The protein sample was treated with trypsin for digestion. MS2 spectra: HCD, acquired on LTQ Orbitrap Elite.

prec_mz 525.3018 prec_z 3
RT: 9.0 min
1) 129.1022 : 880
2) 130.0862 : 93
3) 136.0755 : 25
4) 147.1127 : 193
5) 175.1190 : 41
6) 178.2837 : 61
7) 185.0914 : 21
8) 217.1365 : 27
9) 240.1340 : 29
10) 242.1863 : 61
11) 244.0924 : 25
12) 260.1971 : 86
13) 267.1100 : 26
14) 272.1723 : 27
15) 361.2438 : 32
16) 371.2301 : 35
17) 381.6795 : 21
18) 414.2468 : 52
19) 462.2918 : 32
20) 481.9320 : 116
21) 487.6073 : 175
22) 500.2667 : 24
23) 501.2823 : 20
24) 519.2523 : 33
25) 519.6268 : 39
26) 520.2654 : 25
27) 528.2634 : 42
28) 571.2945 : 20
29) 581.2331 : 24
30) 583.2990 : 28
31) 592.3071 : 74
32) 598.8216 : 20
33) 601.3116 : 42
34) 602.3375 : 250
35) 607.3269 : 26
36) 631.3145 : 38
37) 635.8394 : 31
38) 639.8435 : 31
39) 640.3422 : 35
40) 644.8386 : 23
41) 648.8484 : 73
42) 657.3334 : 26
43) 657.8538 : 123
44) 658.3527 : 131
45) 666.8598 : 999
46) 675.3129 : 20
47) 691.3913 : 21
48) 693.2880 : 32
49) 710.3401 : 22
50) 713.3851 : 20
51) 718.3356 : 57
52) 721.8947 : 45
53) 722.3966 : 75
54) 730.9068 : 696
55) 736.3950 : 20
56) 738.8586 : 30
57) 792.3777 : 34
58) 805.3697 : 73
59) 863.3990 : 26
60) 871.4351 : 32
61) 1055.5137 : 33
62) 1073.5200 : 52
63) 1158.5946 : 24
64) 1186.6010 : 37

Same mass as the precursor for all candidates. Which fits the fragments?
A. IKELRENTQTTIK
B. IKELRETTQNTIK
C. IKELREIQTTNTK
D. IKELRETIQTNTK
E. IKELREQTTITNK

A
How many b and y ions does each candidate match? 12 for A, 10 for B, 6 for C, 6 for D and 6 for E.

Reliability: confident, 99%
Assignments: 129.10 = y1-H2O+; 130.09 = y1-NH3+; 147.11 = y1+; 242.19 = b2+; 244.09 = EN internal; 260.20 = y2+; 361.24 = y3+; 371.23 = b3+; 462.29 = y4+; 487.61 = y12+++; 519.63 = prec-NH3+++; 598.82 = b10-NH3++; 602.34 = y10++; 607.33 = b10++; 648.85 = b11-H2O++; 657.85 = b11++; 658.35 = b11++ isotope; 666.86 = y11++; 691.39 = y6+; 721.89 = y12-H2O++; 722.40 = y12-NH3++; 730.91 = y12++